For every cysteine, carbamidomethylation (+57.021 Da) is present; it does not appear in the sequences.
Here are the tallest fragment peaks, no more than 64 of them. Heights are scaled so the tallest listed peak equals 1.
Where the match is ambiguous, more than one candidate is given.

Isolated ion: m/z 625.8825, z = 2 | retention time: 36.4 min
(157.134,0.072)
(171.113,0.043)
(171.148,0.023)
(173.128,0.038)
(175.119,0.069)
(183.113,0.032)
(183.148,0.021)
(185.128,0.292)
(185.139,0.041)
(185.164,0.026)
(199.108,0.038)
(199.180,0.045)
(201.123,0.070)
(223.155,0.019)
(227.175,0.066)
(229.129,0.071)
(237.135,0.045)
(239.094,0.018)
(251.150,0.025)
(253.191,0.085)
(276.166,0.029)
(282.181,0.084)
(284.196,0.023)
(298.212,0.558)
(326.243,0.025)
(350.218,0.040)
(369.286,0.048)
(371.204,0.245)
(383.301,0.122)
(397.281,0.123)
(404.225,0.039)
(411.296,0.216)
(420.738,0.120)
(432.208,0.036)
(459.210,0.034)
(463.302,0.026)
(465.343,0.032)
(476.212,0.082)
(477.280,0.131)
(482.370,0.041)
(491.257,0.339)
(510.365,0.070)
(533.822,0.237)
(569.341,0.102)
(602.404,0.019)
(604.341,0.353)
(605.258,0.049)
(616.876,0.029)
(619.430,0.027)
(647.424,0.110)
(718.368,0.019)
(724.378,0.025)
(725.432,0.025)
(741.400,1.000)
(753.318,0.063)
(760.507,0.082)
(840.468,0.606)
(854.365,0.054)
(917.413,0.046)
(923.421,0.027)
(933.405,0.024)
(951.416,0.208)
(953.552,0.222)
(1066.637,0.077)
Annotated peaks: 175.119: y1 +R | 276.166: y2 +T | 404.225: y3 +Q | 491.257: y4 +S | 604.341: y5 +I | 741.400: y6 +H | 371.204: y6^2 | 840.468: y7 +V | 420.738: y7^2 | 953.552: y8 +L | 477.280: y8^2 | 1066.637: y9 +L | 533.822: y9^2 | 569.341: y10^2 +A | 185.128: b2 +LA | 298.212: b3 +L | 411.296: b4 +L | 510.365: b5 +V | 647.424: b6 +H | 760.507: b7 +I | 724.378: y6-NH3 | 157.134: a2 | 383.301: a4 | 482.370: a5 | 619.430: a6 | 616.876: prec-H2O^2 | 173.128: int(IS-CO) | 183.113: int(IS-H2O) | 199.180: int(LL-CO) | 201.123: int(IS) | 223.155: int(HI-CO) | 227.175: int(LL) | 237.135: int(VH) | 251.150: int(HI) | 326.243: int(LLV) | 350.218: int(LVH) | 397.281: int(ALLV) | 463.302: int(LLVH)
Match: LALLVHISQTR (0.99)
Modified residues: none
Calculated monoisotopic mass: 1249.7507 Da
Precursor error: -0.2 ppm
Bonds covered: 10 of 10
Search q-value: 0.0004
Neutral mass: 1249.750 Da
Stretches of unproven order: none

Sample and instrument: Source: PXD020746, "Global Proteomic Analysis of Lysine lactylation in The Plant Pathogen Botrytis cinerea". Proteolytic enzyme: trypsin. The fragmentation method was HCD, and the measurements were made on Q Exactive HF.